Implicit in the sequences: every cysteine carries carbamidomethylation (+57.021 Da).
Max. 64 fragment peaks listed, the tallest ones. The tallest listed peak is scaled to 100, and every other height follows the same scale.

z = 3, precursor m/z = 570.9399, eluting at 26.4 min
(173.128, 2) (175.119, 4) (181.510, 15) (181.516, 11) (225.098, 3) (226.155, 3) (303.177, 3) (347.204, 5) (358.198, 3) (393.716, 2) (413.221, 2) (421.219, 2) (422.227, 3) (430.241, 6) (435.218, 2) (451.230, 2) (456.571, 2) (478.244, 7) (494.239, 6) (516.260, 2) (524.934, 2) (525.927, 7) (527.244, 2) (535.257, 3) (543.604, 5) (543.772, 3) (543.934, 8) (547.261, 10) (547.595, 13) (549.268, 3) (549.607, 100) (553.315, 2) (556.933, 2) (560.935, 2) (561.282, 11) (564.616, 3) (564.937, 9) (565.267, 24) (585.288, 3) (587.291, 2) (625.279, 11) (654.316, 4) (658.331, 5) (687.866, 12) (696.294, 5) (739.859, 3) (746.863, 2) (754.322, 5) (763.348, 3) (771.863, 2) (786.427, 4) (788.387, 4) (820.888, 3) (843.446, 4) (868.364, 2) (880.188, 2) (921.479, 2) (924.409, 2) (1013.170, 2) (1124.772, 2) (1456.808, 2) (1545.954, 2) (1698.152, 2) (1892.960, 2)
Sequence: APFRADKGNEMM(ox)ATR (uncertain) / APFRADKGNEM(ox)MATR (uncertain)
Taxon: Chlamydomonas reinhardtii
Observed mass: 1709.798 Da
Fragment assignments, taking the likeliest candidate:
(173.128, 2)(?) (175.119, 4)(y1) (181.510, 15)(?) (181.516, 11)(?) (225.098, 3)(?) (226.155, 3)(?) (303.177, 3)(?) (347.204, 5)(y3) (358.198, 3)(?) (393.716, 2)(b7²⁺) (413.221, 2)(b8-H2O²⁺) (421.219, 2)(?) (422.227, 3)(b8²⁺) (430.241, 6)(y4-CH4SO) (435.218, 2)(?) (451.230, 2)(?) (456.571, 2)(?) (478.244, 7)(?) (494.239, 6)(y4) (516.260, 2)(?) (524.934, 2)(?) (525.927, 7)(?) (527.244, 2)(y9²⁺) (535.257, 3)(b10-NH3²⁺) (543.604, 5)(?) (543.772, 3)(b10²⁺) (543.934, 8)(?) (547.261, 10)(y14³⁺) (547.595, 13)(y14³⁺ 13C) (549.268, 3)(?) (549.607, 100)(precursor-CH4SO³⁺) (553.315, 2)(?) (556.933, 2)(?) (560.935, 2)(?) (561.282, 11)(y5-CH4SO) (564.616, 3)(?) (564.937, 9)(precursor-H2O³⁺) (565.267, 24)(precursor-NH3³⁺) (585.288, 3)(?) (587.291, 2)(PFRAD internal) (625.279, 11)(y5) (654.316, 4)(?) (658.331, 5)(b6) (687.866, 12)(?) (696.294, 5)(?) (739.859, 3)(y13-CH4SO²⁺) (746.863, 2)(?) (754.322, 5)(y6) (763.348, 3)(y13-NH3²⁺) (771.863, 2)(y13²⁺) (786.427, 4)(b7) (788.387, 4)(?) (820.888, 3)(?) (843.446, 4)(b8) (868.364, 2)(y7) (880.188, 2)(?) (921.479, 2)(?) (924.409, 2)(?) (1013.170, 2)(?) (1124.772, 2)(?) (1456.808, 2)(?) (1545.954, 2)(?) (1698.152, 2)(?) (1892.960, 2)(?)

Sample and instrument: This sample is of Chlamydomonas reinhardtii origin. Recorded for this sample: strain: CC-4422 (dhc1b-3, mt+); genotype: dhc1b-3 temperature-sensitive dynein-2 heavy chain mutant; material: cilia; treatment: 34 °C for 10 hours, in situ DSSO cross-linking; medium: Tris-acetate-phosphate (TAP); extract: DSSO cross-linked peptides, size exclusion chromatography fraction; fraction: SEC B12. Enzyme: trypsin. Measured on Orbitrap Eclipse.